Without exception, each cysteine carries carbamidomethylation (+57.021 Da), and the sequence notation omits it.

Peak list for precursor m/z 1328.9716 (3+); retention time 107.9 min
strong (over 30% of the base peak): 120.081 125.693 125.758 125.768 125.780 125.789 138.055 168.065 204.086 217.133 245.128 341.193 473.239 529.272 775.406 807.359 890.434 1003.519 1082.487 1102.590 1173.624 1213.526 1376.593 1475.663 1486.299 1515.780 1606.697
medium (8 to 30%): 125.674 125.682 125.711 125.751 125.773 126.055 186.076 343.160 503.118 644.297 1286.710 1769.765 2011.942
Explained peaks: y3 +HGK (341.19) | y5 +ST (529.27) | y6 +D (644.30) | y7 +Y (807.36) | y9 +FQ (1082.49) | y10 +M (1213.53) | y11 +Y (1376.59) | y12 +V (1475.66) | y13 +M (1606.70) | y14 +Y (1769.77) | b8 (775.41) | b9 +D (890.43) | b10 +I (1003.52) | b11 +V (1102.59) | b12 +A (1173.62) | b13 +I (1286.71) | b15 +ND (1515.78) | internal PF-CO (217.13) | internal PF (245.13) | internal IND (343.16) | internal DPFI (473.24) | Imm-F (120.08)
Candidates: {"AAFNSGKVDIVAINDPFIDLNYMVYMFQYDSTHGK with an M+1 precursor": "90%"}
PTMs: none
Molecular formula: C182H267N43O54S2
Monoisotopic mass: 3982.8910 Da
Taxon: Homo sapiens
Precursor neutral mass: 3983.893 Da (M+1 peak)
Order not shown by the fragments: A1-V8, N14-D15, P16-N21, F27-Q28, S31-T32, H33-K35

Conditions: Species sampled: Homo sapiens. Experimental condition: material: Burkitt lymphoma cells; extract: whole proteome; method: Q Exactive LC-MS/MS. Proteins were proteolysed with trypsin. MS/MS fragmentation: HCD.